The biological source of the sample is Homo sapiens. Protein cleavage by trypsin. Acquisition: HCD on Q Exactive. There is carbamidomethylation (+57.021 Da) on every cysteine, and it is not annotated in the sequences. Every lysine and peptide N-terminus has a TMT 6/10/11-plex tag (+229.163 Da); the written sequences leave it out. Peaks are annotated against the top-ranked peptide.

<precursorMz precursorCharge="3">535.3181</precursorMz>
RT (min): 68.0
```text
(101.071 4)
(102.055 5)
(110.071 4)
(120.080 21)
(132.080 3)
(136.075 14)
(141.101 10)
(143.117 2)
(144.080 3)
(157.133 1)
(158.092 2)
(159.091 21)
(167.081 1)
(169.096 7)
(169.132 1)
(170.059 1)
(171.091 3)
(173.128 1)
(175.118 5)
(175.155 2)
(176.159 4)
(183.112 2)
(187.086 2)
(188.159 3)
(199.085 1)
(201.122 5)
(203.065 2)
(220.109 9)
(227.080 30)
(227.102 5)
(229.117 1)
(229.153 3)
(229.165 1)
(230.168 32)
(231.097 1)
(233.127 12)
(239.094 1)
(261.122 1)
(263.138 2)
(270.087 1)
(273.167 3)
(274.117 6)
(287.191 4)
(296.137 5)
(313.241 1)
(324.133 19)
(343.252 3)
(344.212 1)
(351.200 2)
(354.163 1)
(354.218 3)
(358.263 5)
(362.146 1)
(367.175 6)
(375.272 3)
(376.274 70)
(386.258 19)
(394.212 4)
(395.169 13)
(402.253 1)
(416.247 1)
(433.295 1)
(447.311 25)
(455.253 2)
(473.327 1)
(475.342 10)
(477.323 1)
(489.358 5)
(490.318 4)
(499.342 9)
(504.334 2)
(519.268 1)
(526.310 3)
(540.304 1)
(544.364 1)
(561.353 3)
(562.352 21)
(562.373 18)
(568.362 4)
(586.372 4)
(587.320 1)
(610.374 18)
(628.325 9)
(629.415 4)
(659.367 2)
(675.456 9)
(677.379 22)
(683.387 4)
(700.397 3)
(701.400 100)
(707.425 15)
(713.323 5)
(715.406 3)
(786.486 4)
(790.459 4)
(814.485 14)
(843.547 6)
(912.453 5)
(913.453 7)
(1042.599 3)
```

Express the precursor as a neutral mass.
Evaluating 3 × (m/z − 1.00728) gives 1602.932 Da.

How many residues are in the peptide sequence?
A total of 10 residues.

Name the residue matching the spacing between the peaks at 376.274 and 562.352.
Subtraction gives 186.078, which matches the residue mass of tryptophan (W) (186.079).

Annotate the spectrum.
immonium W	159.09
internal IS-CO	173.13
internal IS-H2O	183.11
internal IS	201.12
internal SD	203.07
internal DI	229.12
cleaved tag	230.17
y2-NH3++	273.17
b1+	287.19
a2+	358.26
y1+	376.27
b2+	386.26
b3+	499.34
y2+	562.35
b4-H2O+	568.36
b4+	586.37
y3-H2O+	659.37
y3+	677.38
b5-H2O+	683.39
b5+	701.40
a6+	786.49
y4+	790.46
b6+	814.49
b8+	1042.60

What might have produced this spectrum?
GVISDILDWK (99%)

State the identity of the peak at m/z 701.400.
The ion at m/z 701.400 is b5+, corresponding to the first 5 residues (GVISD), charge 1+.

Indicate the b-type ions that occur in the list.
b1, b2, b3, b4, b5, b6 and b8.